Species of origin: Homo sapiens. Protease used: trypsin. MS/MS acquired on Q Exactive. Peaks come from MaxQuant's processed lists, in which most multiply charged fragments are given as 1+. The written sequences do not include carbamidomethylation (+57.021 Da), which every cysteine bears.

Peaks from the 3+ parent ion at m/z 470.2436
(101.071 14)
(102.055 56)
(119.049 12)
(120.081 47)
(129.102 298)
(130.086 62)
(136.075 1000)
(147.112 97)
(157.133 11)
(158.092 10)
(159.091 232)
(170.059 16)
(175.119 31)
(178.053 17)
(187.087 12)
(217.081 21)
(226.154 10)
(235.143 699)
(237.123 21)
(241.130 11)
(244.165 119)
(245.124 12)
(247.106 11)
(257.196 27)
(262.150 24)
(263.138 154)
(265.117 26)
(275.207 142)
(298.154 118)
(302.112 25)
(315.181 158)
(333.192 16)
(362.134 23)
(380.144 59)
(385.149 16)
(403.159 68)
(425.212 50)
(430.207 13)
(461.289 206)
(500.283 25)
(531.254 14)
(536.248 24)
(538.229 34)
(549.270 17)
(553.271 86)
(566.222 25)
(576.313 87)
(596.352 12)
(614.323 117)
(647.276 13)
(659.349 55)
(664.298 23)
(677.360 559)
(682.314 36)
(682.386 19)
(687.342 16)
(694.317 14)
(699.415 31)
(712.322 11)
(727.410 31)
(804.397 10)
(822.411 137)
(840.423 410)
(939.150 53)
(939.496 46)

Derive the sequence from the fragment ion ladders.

The uncharged mass of the precursor at m/z 470.2436 (3+) is 1407.709 Da.

y series, reading in from the C-terminus, initial value water plus a proton (19.018):
y1 175.119: +156.101 = R
y2 262.150: +87.031 = S
y3 425.212: +163.062 = Y
y4 553.271: +128.059 = Q
y5 682.314: +129.043 = E
Beyond the last y ion, up to the whole peptide (MH+): 726.40 = residues left unassigned

b ladder from the N-terminus, baseline proton = 1.007:
b ion 500.283: +499.276 = residues left unassigned
b ion 614.323: +114.040 = N
b ion 727.410: +113.087 = L/I

So far the sequence reads <499.276>NLEQYSR, with masses in place of the unread parts. L stands for leucine or isoleucine, which have the same mass.

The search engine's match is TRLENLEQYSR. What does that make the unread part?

TRLE accounts for the 499.276 gap (calc. 499.275).
Total: 1407.711 Da calculated, 1407.709 Da from the precursor.

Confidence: almost certain
Ion assignments:
imm Y 136.075
b5 614.323
y4 553.271
imm E 102.055
y3 425.212
y5 682.314
a6 699.415
b6 727.410
y1 175.119
b4 500.283
y2 262.150
y4-NH3 536.248
y5-H2O 664.298
imm Q 101.071
y2-NH3 245.124
b2-NH3 241.130
y1-NH3 158.092